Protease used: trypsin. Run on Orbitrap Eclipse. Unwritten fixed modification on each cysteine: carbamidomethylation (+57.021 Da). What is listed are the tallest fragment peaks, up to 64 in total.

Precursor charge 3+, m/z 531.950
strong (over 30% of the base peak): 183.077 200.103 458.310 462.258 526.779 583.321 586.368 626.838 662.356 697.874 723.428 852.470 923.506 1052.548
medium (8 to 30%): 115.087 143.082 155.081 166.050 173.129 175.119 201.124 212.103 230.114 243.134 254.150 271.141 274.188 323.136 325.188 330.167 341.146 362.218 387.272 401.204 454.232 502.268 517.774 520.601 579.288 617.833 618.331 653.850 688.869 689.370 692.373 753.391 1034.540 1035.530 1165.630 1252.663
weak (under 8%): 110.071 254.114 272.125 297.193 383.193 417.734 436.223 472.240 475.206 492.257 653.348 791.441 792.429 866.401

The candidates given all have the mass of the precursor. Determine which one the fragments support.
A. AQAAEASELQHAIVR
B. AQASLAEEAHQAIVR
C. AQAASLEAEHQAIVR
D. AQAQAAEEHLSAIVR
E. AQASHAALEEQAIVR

Selected: C, AQAASLEAEHQAIVR. b and y ions that find a matching peak: 12 for A, 15 for B, 20 for C, 8 for D and 9 for E.

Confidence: confident
Peak identities: immonium H = 110.071, SL-CO internal = 173.129, y1 = 175.119, b2-NH3 = 183.077, b2 = 200.103, SL internal = 201.124, AAS-H2O internal = 212.103, AAS internal = 230.114, LE internal = 243.134, b3-NH3 = 254.114, b3 = 271.141, y2 = 274.188, SLE internal = 330.167, y6²⁺ = 362.218, y3 = 387.272, ASLE internal = 401.204, y7-H2O²⁺ = 417.734, y4 = 458.310, y8²⁺ = 462.258, y9-H2O²⁺ = 517.774, y9²⁺ = 526.779, y10²⁺ = 583.321, y5 = 586.368, y11-H2O²⁺ = 617.833, y11-H2O²⁺ M+1 = 618.331, y11²⁺ = 626.838, y12-H2O²⁺ = 653.348, y12-H2O²⁺ M+1 = 653.850, y12²⁺ = 662.356, y13-H2O²⁺ = 688.869, y13-H2O²⁺ M+1 = 689.370, y13²⁺ = 697.874, y6 = 723.428, y14-NH3²⁺ = 753.391, y7 = 852.470, y8 = 923.506, y9-H2O = 1034.540, y9-NH3 = 1035.530, y9 = 1052.548, y10 = 1165.630, y11 = 1252.663
Probable co-eluting peptide: AAEVISGPYR, 2+, precursor 531.79. Ions: b2 = 143.082, b3 = 272.125, y4 = 492.257, y5 = 579.288, y6 = 692.373, y7 = 791.441